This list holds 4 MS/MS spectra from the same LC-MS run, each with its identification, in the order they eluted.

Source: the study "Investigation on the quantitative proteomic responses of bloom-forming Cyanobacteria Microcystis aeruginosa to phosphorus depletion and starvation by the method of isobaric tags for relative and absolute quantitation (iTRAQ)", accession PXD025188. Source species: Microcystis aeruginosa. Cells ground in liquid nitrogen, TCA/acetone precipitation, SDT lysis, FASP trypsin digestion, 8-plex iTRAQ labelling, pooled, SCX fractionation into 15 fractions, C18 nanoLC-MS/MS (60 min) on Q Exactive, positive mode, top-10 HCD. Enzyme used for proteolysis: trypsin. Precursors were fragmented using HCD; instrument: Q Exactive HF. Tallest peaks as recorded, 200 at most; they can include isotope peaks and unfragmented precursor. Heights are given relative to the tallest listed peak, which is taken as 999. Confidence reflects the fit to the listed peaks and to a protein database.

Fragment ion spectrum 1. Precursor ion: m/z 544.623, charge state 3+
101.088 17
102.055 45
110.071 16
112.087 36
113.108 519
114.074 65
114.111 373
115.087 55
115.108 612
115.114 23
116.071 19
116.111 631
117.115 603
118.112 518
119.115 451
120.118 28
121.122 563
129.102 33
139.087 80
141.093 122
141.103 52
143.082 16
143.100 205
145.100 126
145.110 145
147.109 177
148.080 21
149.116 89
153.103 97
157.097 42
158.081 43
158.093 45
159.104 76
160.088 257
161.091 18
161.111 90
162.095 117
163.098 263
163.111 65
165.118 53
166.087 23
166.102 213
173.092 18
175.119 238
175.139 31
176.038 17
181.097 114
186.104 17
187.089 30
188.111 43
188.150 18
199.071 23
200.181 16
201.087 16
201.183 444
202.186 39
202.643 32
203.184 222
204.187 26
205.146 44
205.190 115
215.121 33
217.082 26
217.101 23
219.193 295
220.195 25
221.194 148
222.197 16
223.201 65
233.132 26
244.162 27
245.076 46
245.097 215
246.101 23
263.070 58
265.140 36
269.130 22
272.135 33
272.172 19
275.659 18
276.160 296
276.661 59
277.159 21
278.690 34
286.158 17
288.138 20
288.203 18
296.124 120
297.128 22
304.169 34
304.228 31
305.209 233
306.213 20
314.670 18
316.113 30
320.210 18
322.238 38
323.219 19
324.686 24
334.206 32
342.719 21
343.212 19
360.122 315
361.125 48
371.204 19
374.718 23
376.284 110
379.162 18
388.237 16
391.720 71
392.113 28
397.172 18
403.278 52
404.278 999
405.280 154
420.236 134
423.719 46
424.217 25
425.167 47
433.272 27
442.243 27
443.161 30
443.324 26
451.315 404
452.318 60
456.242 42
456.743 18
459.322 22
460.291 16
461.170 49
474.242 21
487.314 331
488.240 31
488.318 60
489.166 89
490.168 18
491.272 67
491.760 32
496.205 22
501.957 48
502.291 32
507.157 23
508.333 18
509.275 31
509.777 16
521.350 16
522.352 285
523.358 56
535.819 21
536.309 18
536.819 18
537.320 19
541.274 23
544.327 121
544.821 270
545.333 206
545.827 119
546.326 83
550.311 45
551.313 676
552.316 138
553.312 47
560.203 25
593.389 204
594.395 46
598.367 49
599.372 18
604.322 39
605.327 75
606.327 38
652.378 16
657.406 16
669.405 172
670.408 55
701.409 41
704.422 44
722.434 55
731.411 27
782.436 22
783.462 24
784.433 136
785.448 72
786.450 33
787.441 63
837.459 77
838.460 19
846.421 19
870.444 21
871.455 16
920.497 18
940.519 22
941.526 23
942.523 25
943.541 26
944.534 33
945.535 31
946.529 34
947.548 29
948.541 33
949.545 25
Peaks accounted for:
102.055 → E immonium
113.108 → reporter ion
114.111 → reporter ion
115.108 → reporter ion
115.114 → reporter ion
116.111 → reporter ion
117.115 → reporter ion
118.112 → reporter ion
119.115 → reporter ion
120.118 → reporter ion
121.122 → reporter ion
305.209 → cleaved tag
306.213 → cleaved tag isotope
316.113 → int. DEA
360.122 → int. PM[+15.9949]D
361.125 → int. PM[+15.9949]D isotope
376.284 → a1
392.113 → int. M[+15.9949]DE
404.278 → b1
405.280 → b1 isotope
451.315 → y1
452.318 → y1 isotope
487.314 → b2-CH4SO
488.318 → b2-CH4SO isotope
489.166 → int. PM[+15.9949]DE
490.168 → int. PM[+15.9949]DE isotope
507.157 → int. M[+15.9949]PM[+15.9949]D
509.275 → y7-CH4SO++
509.777 → y7-CH4SO++ isotope
522.352 → y2
523.358 → y2 isotope
541.274 → y7++
551.313 → b2
552.316 → b2 isotope
560.203 → int. PM[+15.9949]DEA
593.389 → y3
594.395 → y3 isotope
704.422 → y4-H2O
722.434 → y4
837.459 → y5
838.460 → y5 isotope
920.497 → y6-CH4SO
Proposed peptide: [+304.2054]-VM[+15.9949]PM[+15.9949]DEAAK[+304.2054] (prob. 0.99)
Elemental formula: C55[13C]14H118N16[15N]2O22S2
Monoisotopic mass: 1630.8520 Da
Protein match: Adenosylhomocysteinase (ahcY, B0JWW0)

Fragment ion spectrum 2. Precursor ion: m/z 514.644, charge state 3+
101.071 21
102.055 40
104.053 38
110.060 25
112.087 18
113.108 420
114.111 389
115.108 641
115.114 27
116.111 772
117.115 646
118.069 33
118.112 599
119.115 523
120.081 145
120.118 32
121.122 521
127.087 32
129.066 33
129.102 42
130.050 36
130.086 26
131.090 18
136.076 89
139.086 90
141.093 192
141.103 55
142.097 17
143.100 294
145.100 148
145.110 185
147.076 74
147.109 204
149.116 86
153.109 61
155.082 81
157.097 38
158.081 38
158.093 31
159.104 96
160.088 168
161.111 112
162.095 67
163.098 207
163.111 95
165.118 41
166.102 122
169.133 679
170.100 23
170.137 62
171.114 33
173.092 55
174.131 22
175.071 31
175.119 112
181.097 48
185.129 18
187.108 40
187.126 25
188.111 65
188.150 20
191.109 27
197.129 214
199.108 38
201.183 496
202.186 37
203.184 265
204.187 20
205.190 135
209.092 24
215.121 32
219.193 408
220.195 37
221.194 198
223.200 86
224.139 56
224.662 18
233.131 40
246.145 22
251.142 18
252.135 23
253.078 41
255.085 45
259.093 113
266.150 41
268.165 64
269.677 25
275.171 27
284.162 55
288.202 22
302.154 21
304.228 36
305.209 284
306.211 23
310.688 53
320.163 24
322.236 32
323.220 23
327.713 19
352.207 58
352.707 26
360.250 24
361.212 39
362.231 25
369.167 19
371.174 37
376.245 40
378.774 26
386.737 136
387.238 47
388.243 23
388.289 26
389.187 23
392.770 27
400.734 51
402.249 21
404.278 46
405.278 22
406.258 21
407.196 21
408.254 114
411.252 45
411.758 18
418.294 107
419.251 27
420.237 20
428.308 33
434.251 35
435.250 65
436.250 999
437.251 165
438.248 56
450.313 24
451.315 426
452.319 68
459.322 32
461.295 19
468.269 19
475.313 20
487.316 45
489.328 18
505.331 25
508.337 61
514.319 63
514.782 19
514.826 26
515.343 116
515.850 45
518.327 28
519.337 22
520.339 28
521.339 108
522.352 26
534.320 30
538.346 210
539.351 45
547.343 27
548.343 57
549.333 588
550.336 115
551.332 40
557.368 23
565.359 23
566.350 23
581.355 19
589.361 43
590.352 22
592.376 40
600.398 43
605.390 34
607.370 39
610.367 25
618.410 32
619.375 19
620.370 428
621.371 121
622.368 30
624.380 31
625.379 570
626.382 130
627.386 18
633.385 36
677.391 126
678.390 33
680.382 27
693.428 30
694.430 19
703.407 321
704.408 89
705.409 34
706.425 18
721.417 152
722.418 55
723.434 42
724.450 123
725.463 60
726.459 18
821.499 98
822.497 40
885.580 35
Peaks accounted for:
104.053 → M immonium
113.108 → reporter ion
114.111 → reporter ion
115.108 → reporter ion
115.114 → reporter ion
116.111 → reporter ion
117.115 → reporter ion
118.112 → reporter ion
119.115 → reporter ion
120.118 → reporter ion
121.122 → reporter ion
269.677 → y2++
305.209 → cleaved tag
306.211 → cleaved tag isotope
402.249 → y5-H2O++
408.254 → a1
411.252 → y5++
411.758 → y5++ isotope
436.250 → b1
437.251 → b1 isotope
451.315 → y1
452.319 → y1 isotope
520.339 → y2-H2O
521.339 → a2
538.346 → y2
539.351 → y2 isotope
549.333 → b2
550.336 → b2 isotope
592.376 → a3
607.370 → y3-H2O
620.370 → b3
621.371 → b3 isotope
625.379 → y3
626.382 → y3 isotope
627.386 → y3 2nd isotope
703.407 → b4-H2O
704.408 → b4-H2O isotope
705.409 → b4-H2O 2nd isotope
721.417 → b4
722.418 → b4 isotope
724.450 → y4
821.499 → y5
822.497 → y5 isotope
Proposed peptide: [+304.2054]-MIATPVSSK[+304.2054] (prob. 0.99)
Elemental formula: C54[13C]14H120N16[15N]2O19S
Monoisotopic mass: 1540.9108 Da
Protein match: Glycosyl hydrolase family 57 (MAE_57810, B0JI41)

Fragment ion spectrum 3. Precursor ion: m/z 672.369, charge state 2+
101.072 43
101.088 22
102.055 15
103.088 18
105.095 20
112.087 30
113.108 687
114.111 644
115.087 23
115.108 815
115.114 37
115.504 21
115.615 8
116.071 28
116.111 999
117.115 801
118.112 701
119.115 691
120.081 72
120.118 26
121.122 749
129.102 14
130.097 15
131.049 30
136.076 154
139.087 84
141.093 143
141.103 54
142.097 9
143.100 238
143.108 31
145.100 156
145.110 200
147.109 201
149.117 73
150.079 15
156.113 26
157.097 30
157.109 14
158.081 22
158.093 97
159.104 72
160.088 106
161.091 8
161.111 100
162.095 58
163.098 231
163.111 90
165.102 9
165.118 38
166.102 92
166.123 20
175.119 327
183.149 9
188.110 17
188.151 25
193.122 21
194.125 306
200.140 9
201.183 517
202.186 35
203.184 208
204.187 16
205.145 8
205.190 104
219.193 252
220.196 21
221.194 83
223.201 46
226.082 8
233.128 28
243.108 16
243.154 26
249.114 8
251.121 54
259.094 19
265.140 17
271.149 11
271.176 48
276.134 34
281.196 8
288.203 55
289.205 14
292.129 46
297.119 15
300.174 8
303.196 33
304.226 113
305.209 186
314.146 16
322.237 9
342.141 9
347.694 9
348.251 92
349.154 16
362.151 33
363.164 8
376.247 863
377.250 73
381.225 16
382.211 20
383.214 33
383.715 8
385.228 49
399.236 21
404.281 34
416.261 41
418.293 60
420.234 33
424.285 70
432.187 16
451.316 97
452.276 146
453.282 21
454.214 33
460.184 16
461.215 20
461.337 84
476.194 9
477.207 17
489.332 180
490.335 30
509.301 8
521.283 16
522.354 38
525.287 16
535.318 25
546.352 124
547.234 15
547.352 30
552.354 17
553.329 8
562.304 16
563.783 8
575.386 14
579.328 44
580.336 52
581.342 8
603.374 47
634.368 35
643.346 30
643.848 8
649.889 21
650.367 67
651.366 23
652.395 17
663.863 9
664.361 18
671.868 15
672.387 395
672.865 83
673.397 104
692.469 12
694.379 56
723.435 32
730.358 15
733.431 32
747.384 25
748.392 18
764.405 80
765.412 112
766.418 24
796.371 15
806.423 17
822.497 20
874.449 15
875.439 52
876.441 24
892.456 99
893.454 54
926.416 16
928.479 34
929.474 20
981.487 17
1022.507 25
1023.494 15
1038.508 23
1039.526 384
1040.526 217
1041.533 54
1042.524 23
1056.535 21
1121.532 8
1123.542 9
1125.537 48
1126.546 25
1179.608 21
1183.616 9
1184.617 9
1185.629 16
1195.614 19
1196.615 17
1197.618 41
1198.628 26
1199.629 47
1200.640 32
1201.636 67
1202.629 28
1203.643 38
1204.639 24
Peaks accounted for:
101.072 → Q immonium
112.087 → R-NH3 immonium
113.108 → reporter ion
114.111 → reporter ion
115.108 → reporter ion
115.114 → reporter ion
116.111 → reporter ion
117.115 → reporter ion
118.112 → reporter ion
119.115 → reporter ion
120.118 → reporter ion
121.122 → reporter ion
136.076 → Y immonium
157.109 → y1-H2O
158.093 → y1-NH3
175.119 → y1
271.176 → y2-NH3
288.203 → y2
289.205 → y2 isotope
305.209 → cleaved tag
314.146 → int. QNA
363.164 → int. AYQ
399.236 → y3-NH3
416.261 → y3
424.285 → a1
452.276 → b1
453.282 → b1 isotope
477.207 → int. QNAY
552.354 → a2
562.304 → y4-NH3
579.328 → y4
580.336 → b2
581.342 → b2 isotope
650.367 → y5
651.366 → y5 isotope
663.863 → precursor-NH3++
694.379 → b3
747.384 → y6-NH3
748.392 → y6-NH3 isotope
764.405 → y6
765.412 → b4
766.418 → b4 isotope
875.439 → y7-NH3
876.441 → y7-NH3 isotope
892.456 → y7
893.454 → y7 isotope
928.479 → b5
1038.508 → b6-H2O
1039.526 → b6-NH3
1040.526 → b6-NH3 isotope
1041.533 → b6-NH3 2nd isotope
1056.535 → b6
Proposed peptide: [+304.2054]-FQNAYQLR (prob. 0.99)
Elemental formula: C54[13C]7H94N17[15N]O16
Monoisotopic mass: 1342.7300 Da
Protein match: PUA domain-containing protein (MAE_12070, B0JSY5)

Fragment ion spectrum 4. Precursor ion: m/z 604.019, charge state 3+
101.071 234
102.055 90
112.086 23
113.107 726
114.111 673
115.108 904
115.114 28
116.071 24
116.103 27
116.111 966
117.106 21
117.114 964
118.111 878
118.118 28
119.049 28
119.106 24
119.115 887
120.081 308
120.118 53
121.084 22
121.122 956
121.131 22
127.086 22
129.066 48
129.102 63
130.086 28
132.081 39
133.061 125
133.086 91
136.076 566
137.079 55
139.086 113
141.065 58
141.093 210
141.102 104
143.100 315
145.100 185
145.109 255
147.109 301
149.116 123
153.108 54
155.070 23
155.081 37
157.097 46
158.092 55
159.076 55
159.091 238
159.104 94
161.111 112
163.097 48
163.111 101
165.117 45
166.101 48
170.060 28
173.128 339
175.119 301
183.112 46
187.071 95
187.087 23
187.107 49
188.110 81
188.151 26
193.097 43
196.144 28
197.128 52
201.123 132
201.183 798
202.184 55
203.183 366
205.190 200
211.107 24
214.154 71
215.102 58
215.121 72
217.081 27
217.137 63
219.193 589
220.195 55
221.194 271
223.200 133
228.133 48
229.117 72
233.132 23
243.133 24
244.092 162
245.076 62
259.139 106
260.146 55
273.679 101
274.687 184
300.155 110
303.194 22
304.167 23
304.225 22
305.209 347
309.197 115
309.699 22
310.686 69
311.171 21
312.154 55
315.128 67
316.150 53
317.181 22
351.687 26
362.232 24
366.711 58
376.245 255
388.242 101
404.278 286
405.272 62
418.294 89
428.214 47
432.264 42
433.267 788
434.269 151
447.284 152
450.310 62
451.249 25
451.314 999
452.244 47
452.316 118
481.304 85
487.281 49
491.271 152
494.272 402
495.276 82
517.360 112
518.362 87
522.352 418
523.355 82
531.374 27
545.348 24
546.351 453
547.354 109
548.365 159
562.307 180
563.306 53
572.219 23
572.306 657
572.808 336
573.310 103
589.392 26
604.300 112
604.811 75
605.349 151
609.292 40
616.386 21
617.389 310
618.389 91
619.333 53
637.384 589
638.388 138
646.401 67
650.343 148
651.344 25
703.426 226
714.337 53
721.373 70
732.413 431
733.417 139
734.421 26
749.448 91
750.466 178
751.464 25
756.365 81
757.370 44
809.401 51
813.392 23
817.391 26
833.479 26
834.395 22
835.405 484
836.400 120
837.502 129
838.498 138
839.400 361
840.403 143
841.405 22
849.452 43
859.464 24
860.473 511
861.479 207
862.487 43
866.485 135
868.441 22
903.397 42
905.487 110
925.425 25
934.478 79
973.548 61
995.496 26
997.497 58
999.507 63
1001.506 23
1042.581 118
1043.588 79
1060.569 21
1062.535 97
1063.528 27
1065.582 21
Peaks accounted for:
101.071 → Q immonium
113.107 → reporter ion
114.111 → reporter ion
115.108 → reporter ion
115.114 → reporter ion
116.103 → reporter ion
116.111 → reporter ion
117.106 → reporter ion
117.114 → reporter ion
118.111 → reporter ion
118.118 → reporter ion
119.106 → reporter ion
119.115 → reporter ion
120.118 → reporter ion
121.122 → reporter ion
300.155 → int. LAD
305.209 → cleaved tag
315.128 → int. ADQ
316.150 → int. SLD
405.272 → a1
428.214 → int. LADQ
433.267 → b1
434.269 → b1 isotope
451.314 → y1
452.316 → y1 isotope
522.352 → y2
523.355 → y2 isotope
546.351 → b2
547.354 → b2 isotope
589.392 → a3
617.389 → b3
618.389 → b3 isotope
637.384 → y3
638.388 → y3 isotope
732.413 → b4
733.417 → b4 isotope
734.421 → b4 2nd isotope
750.466 → y4
751.464 → y4 isotope
837.502 → y5
838.498 → y5 isotope
860.473 → b5
861.479 → b5 isotope
862.487 → b5 2nd isotope
973.548 → b6
1042.581 → b7-H2O
1043.588 → b7-H2O isotope
Proposed peptide: [+304.2054]-QLADQLSLDAK[+304.2054] (prob. 0.99)
Elemental formula: C65[13C]14H136N20[15N]2O25
Monoisotopic mass: 1809.0457 Da
Protein match: Carrier domain-containing protein (MAE_22960, B0JGB3)